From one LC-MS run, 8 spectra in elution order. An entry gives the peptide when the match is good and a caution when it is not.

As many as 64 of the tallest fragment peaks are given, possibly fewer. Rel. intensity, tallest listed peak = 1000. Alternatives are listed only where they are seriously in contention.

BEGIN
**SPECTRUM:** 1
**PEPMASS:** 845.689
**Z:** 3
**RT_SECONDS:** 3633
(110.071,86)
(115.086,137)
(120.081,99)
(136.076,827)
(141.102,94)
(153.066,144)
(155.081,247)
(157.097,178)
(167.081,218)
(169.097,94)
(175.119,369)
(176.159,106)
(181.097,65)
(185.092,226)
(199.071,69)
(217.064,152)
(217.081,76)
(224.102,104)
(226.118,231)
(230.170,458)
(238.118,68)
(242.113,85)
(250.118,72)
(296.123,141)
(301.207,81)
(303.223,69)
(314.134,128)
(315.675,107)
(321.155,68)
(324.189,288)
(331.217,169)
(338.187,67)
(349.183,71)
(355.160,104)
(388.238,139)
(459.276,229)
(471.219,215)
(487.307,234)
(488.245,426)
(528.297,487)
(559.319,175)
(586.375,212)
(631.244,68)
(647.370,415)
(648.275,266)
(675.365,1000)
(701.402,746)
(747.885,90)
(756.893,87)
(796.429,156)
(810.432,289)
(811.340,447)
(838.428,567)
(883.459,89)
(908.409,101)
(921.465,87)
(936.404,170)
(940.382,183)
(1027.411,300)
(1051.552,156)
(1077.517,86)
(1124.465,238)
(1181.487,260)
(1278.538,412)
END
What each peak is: F immonium at 120.081, Y immonium at 136.076, internal PG at 155.081, internal SP-CO at 157.097, internal SP-H2O at 167.081, y1 at 175.119, internal SP at 185.092, internal SE-H2O at 199.071, internal SE at 217.081, internal SPG-H2O at 224.102, intact tag at 230.170, internal SPG at 242.113, internal PSE-H2O at 296.123, a1 at 303.223, internal PSE at 314.134, b1 at 331.217, b2 at 459.276, y4-NH3 at 471.219, y4 at 488.245, b3-H3PO4 at 528.297, y5-NH3 at 631.244, y5 at 648.275, b4-H3PO4 at 675.365, y6 at 811.340, b5-H3PO4 at 838.428, a5 at 908.409, b5 at 936.404, y7 at 940.382, y8 at 1027.411, y9 at 1124.465, y10 at 1181.487, y11 at 1278.538
Sequences that fit:
#1 [TMT6plex]-TQS[Phospho]FYM[Oxidation]SSPGPSEYC[Carbamidomethyl]PSER 99%
Formula: C102[13C]4H157N25[15N]O40PS2
Explained intensity: 64%
Protein: Protein spire homolog 1 (SPIRE1, Q08AE8)

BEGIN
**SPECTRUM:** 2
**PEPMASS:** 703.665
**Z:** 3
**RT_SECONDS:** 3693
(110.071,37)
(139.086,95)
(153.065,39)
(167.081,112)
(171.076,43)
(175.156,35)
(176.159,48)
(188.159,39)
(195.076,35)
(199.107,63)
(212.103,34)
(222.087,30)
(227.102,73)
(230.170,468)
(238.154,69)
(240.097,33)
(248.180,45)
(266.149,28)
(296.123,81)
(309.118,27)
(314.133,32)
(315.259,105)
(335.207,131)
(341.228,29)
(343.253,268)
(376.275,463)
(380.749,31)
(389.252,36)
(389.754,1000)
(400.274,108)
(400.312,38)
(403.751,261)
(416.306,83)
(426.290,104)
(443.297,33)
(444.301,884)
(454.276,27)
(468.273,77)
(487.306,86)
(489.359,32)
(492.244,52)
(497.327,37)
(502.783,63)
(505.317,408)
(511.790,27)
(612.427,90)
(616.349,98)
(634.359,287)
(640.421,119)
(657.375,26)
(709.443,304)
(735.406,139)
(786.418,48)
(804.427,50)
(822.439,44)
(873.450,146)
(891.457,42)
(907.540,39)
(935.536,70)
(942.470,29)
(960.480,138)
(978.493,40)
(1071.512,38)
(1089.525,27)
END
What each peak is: internal TP at 199.107, internal PE at 227.102, intact tag at 230.170, internal PES-H2O at 296.123, internal PES at 314.133, a1 at 315.259, b1 at 343.253, y1 at 376.275, a2 at 416.306, b2-H2O at 426.290, b2 at 444.301, y2-H2O at 487.306, y2 at 505.317, a4 at 612.427, y3-H2O at 616.349, y3 at 634.359, b4 at 640.421, b5-H3PO4 at 709.443, y4 at 735.406, y5-H2O at 804.427, y5 at 822.439, y6-H3PO4 at 891.457, b7-H3PO4 at 935.536, y7-H3PO4 at 978.493
Sequences that fit:
#1 [TMT6plex]-LTPVS[Phospho]PESS[Phospho]STEEK[TMT6plex] 75%
#2 [TMT6plex]-LTPVS[Phospho]PESSS[Phospho]TEEK[TMT6plex] 10%
#3 [TMT6plex]-LTPVS[Phospho]PES[Phospho]SSTEEK[TMT6plex] 10%
The site of the modification is ambiguous.
Protein: Sequestosome-1 (SQSTM1, Q13501)

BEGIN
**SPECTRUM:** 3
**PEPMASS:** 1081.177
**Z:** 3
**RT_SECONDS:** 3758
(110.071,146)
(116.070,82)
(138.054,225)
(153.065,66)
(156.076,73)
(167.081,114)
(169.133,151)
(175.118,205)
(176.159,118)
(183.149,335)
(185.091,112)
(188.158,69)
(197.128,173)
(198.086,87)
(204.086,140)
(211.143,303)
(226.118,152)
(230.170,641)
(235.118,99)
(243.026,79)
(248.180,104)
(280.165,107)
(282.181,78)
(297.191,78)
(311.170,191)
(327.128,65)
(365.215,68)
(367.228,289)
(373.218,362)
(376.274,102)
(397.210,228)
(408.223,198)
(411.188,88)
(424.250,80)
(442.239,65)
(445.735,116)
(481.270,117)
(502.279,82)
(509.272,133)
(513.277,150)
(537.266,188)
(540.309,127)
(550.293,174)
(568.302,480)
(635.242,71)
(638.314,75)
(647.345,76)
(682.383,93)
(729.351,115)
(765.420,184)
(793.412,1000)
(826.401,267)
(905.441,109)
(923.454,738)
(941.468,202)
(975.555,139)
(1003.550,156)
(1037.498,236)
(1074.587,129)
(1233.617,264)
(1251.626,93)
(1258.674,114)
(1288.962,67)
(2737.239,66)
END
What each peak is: H immonium at 110.071, internal SP-H2O at 167.081, internal PV-CO at 169.133, y1 at 175.118, internal PL-CO at 183.149, internal SP at 185.091, internal PV at 197.128, internal PL at 211.143, internal PQ at 226.118, intact tag at 230.170, internal PLA at 282.181, internal PVN at 311.170, b1 at 367.228, y3 at 373.218, b6++ at 397.210, internal PVNP at 408.223, internal PPSE at 411.188, b2 at 424.250, y4-H3PO4 at 442.239, b7++ at 445.735, b3 at 481.270, b8++ at 502.279, y5-H3PO4 at 513.277, a4 at 540.309, b4-H2O at 550.293, b4 at 568.302, b5-H2O at 647.345, y7-H3PO4 at 729.351, a6 at 765.420, b6 at 793.412, y8-H3PO4 at 826.401, y9-H3PO4 at 923.454, a8 at 975.555, b8 at 1003.550, y10-H3PO4 at 1037.498, b9 at 1074.587, y12-H3PO4 at 1233.617, b11-H3PO4 at 1258.674
Sequences that fit:
#1 [TMT6plex]-HGGSPQPLATT[Phospho]PLSQEPVNPPSEAS[Phospho]PTR 65%
#2 [TMT6plex]-HGGSPQPLATTPLS[Phospho]QEPVNPPSEAS[Phospho]PTR 20%
#3 [TMT6plex]-HGGSPQPLAT[Phospho]TPLSQEPVNPPSEAS[Phospho]PTR 10%
The site of the modification is ambiguous.
Protein: Serine/arginine repetitive matrix protein 2 (SRRM2, Q9UQ35)

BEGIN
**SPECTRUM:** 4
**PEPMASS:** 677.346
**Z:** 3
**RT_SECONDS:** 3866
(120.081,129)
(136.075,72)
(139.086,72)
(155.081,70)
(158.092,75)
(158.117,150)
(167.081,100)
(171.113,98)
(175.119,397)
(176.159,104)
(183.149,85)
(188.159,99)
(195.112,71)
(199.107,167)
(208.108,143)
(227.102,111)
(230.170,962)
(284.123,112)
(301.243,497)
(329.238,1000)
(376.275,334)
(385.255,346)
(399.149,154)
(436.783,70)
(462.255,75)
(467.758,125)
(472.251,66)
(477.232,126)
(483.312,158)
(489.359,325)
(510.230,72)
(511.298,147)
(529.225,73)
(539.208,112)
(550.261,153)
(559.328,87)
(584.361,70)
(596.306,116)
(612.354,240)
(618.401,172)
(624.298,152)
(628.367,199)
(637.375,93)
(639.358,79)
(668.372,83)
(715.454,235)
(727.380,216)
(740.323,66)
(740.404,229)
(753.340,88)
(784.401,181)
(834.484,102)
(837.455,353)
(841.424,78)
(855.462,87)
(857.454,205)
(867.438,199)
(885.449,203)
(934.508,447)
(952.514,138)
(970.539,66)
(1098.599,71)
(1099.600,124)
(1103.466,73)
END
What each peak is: internal PG at 155.081, y1-NH3 at 158.092, internal PT-CO at 171.113, y1 at 175.119, internal PP at 195.112, internal PT at 199.107, intact tag at 230.170, internal PGE at 284.123, a1 at 301.243, b1 at 329.238, y3 at 385.255, internal PGED at 399.149, y9-H3PO4++ at 467.758, b3 at 483.312, y5-H3PO4 at 511.298, a4 at 584.361, b4 at 612.354, y6-H3PO4 at 639.358, b5 at 727.380, y7-H3PO4 at 740.404, b6 at 784.401, y8-H3PO4 at 837.455, a7 at 857.454, b7-H2O at 867.438, b7 at 885.449, y9-H3PO4 at 934.508
Sequences that fit:
#1 [TMT6plex]-VPGEDGTLPPTQGS[Phospho]PLR 99%
Formula: C82[13C]4H142N22[15N]O31P
Explained intensity: 60%
Protein: Little elongation complex subunit 1 (ICE1, Q9Y2F5)

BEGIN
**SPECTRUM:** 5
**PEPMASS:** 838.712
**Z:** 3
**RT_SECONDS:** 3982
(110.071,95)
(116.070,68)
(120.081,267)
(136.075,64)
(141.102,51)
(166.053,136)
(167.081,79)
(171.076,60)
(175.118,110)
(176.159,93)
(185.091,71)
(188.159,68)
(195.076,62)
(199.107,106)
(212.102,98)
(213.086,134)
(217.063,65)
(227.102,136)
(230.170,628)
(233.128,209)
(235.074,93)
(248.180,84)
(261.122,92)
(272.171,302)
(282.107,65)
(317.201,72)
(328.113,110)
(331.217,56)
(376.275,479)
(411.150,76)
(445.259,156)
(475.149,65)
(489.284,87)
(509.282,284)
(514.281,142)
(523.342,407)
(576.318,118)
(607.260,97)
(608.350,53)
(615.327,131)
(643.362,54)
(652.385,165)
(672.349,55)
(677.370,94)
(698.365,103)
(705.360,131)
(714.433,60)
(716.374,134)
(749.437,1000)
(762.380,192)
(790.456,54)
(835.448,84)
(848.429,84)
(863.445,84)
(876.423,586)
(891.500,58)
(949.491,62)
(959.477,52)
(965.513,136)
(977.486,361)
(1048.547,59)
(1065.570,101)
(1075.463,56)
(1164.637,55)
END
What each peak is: F immonium at 120.081, intact tag at 230.170, b1 at 317.201, internal PDD at 328.113, y1 at 376.275, b2 at 445.259, internal PDDM[Oxidation] at 475.149, b3-H3PO4 at 514.281, y2 at 523.342, b4-H3PO4 at 615.327, y3 at 652.385, b5-H3PO4 at 716.374, y4 at 749.437, b6-H3PO4 at 863.445, y6 at 965.513, b7-H3PO4 at 977.486, y7-CH4SO at 1048.547, b7 at 1075.463
Sequences that fit:
#1 [TMT6plex]-SQS[Phospho]TTFNPDDM[Oxidation]SEPEFK[TMT6plex] 60%
#2 [TMT6plex]-SQST[Phospho]TFNPDDM[Oxidation]SEPEFK[TMT6plex] 20%
#3 [TMT6plex]-SQSTT[Phospho]FNPDDM[Oxidation]SEPEFK[TMT6plex] 15%
The site of the modification is ambiguous.
Protein: Liprin-beta-1 (PPFIBP1, Q86W92)

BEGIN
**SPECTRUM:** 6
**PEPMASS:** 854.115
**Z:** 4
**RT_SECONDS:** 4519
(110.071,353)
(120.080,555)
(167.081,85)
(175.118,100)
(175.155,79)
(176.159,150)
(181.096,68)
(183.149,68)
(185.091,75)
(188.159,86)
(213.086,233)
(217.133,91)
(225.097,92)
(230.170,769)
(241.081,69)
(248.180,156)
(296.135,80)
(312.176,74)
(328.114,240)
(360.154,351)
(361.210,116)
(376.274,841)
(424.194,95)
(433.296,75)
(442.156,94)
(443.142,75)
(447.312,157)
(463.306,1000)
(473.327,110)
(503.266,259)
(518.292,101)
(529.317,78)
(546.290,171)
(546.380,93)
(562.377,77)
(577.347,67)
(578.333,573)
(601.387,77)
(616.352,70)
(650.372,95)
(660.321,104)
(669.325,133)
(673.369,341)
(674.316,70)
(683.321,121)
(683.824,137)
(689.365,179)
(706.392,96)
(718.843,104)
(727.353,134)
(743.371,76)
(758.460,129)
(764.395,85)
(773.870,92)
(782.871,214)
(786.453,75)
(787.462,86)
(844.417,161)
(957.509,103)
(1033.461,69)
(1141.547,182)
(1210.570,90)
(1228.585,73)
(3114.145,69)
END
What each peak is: nothing assigned
Sequences that fit: unassigned

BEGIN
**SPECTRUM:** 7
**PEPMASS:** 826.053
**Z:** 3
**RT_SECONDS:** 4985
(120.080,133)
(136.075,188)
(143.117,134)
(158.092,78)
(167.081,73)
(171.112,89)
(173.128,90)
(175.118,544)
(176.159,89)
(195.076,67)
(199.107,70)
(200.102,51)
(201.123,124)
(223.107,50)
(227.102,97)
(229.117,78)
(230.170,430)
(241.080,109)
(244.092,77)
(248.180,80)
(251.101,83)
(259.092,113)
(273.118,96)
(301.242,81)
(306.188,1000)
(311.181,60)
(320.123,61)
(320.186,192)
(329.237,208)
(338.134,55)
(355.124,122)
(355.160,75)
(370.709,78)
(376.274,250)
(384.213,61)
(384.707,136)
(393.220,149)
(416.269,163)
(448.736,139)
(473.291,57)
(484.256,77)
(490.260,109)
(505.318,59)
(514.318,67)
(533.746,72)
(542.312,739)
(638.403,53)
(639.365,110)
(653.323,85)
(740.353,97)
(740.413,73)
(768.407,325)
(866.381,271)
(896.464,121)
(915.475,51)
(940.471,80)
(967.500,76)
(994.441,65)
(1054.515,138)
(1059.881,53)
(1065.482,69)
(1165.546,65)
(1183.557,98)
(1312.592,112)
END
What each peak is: Y immonium at 136.075, internal AV-CO at 143.117, y1-NH3 at 158.092, internal AV at 171.112, internal LS-CO at 173.128, y1 at 175.118, internal PE-CO at 199.107, internal QA at 200.102, internal LS at 201.123, internal SY-CO at 223.107, internal PE at 227.102, internal VE at 229.117, intact tag at 230.170, internal EE-H2O at 241.080, internal EN at 244.092, internal SY at 251.101, internal EE at 259.092, y2-NH3 at 273.118, a1 at 301.242, internal SSY-H2O at 320.123, b1 at 329.237, internal SSY at 338.134, internal PEQ at 355.160, b2 at 416.269, b3 at 473.291, y4 at 490.260, b4-H3PO4 at 542.312, b5-H3PO4 at 639.365, y5 at 653.323, y6 at 740.353, b6-H3PO4 at 768.407, b6 at 866.381, b7-H3PO4 at 896.464, y8 at 940.471, b8-H3PO4 at 967.500, b7 at 994.441, y9 at 1054.515, b8 at 1065.482, y10-H2O at 1165.546, y10 at 1183.557, y11 at 1312.592
Sequences that fit:
#1 [TMT6plex]-VSGS[Phospho]PEQAVEENLSSYSLDR 99%
Formula: C98[13C]4H164N26[15N]O42P
Explained intensity: 65%
Protein: Transforming acidic coiled-coil-containing protein 3 (TACC3, Q9Y6A5)

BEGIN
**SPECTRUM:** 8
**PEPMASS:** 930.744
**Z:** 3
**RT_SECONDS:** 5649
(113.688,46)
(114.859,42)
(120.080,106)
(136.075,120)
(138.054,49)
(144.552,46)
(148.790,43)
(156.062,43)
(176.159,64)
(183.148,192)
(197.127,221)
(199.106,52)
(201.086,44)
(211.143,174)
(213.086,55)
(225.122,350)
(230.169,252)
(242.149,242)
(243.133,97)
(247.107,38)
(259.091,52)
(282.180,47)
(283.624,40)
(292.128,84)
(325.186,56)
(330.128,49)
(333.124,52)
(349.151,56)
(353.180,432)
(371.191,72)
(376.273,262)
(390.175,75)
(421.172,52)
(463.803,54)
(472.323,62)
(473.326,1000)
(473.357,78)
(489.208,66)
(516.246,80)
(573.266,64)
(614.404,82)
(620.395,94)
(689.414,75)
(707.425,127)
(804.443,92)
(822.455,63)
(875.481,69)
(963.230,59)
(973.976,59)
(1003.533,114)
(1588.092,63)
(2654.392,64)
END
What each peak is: F immonium at 120.080, Y immonium at 136.075, internal PL-CO at 183.148, internal AE at 201.086, internal PL at 211.143, b2-H2O at 225.122, intact tag at 230.169, internal LQ at 242.149, b2 at 243.133, internal EE at 259.091, internal PLA at 282.180, internal QY at 292.128, internal AEE at 330.128, internal QYG at 349.151, b3-H2O at 353.180, b3 at 371.191, y1 at 376.273, internal YGAE at 421.172, y2 at 473.326, b4-H2O at 516.246, b5-H2O at 573.266, y3 at 620.395, y4-H2O at 689.414, y4 at 707.425, y5-H2O at 804.443, y5 at 822.455, y6-H2O at 875.481, y8-H2O at 1003.533
Sequences that fit:
#1 [Acetyl]-SLQYGAEET[Phospho]PLAGS[Phospho]YGAADSFPK[TMT6plex] 25%
#2 [Acetyl]-SLQYGAEET[Phospho]PLAGSYGAADS[Phospho]FPK[TMT6plex] 20%
#3 [Acetyl]-SLQYGAEET[Phospho]PLAGSY[Phospho]GAADSFPK[TMT6plex] 10%
#4 [Acetyl]-S[Phospho]LQYGAEET[Phospho]PLAGSYGAADSFPK[TMT6plex] 10%
#5 another sequence or form 35%
The site of the modification is ambiguous.

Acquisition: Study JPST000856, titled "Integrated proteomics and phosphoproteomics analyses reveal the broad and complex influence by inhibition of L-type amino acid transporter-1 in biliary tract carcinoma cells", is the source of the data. Species: Homo sapiens. Conditions of this sample: strain: KKU-100; material: biliary tract cancer cells; extract: IMAC phosphopeptide enrichment. Proteins were proteolysed with trypsin. Which instrument? Q Exactive.